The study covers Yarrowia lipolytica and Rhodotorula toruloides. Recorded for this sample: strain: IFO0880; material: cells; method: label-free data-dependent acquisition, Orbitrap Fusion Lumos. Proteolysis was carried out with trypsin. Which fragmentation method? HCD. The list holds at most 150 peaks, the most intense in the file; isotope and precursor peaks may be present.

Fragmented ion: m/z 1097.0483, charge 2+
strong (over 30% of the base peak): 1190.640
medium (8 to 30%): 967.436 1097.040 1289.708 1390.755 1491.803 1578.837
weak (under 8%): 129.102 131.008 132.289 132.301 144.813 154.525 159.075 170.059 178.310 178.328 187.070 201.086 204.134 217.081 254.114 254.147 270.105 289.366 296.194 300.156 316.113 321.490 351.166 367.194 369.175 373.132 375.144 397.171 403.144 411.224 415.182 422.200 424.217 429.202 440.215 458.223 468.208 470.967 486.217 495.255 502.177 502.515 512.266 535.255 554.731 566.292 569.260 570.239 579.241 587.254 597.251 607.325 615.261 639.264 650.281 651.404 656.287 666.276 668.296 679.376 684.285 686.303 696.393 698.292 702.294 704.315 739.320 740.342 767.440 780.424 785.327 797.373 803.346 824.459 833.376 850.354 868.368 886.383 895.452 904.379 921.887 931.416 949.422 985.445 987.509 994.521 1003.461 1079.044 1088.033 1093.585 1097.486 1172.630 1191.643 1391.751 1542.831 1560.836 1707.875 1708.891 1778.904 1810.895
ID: EGLN(deam)AESTTVPVVDTLAAGYGK (prob. 0.99)
Mods: deamidation on N4 | Elemental formula: C95H153N23O36 | Monoisotopic mass: 2192.0849 Da | Precursor mass error: -1.3 ppm | Bond coverage: 19 of 21 | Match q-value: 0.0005
Ion assignments:
204.134: y2
367.194: y3
424.217: y4
495.255: y5
566.292: y6
679.376: y7
780.424: y8
895.452: y9
994.521: y10
1093.585: y11
1190.640: y12
1289.708: y13
1390.755: y14
1491.803: y15
1578.837: y16
1707.875: y17
1778.904: y18
187.070: b2
300.156: b3
415.182: b4
486.217: b5
615.261: b6
702.294: b7
803.346: b8
904.379: b9
1003.461: b10
129.102: y1-H2O
1172.630: y12-H2O
1560.836: y16-H2O
397.171: b4-H2O
468.208: b5-H2O
597.251: b6-H2O
684.285: b7-H2O
785.327: b8-H2O
886.383: b9-H2O
985.445: b10-H2O
159.075: a2
458.223: a5
1088.033: p-H2O++
201.086: internal-AE
217.081: internal-ES
296.194: internal-VPV
316.113: internal-N(deam)AE
403.144: internal-N(deam)AES
411.224: internal-PVVD
1191.643: y12 M+1
1391.751: y14 M+1
1708.891: y17 M+1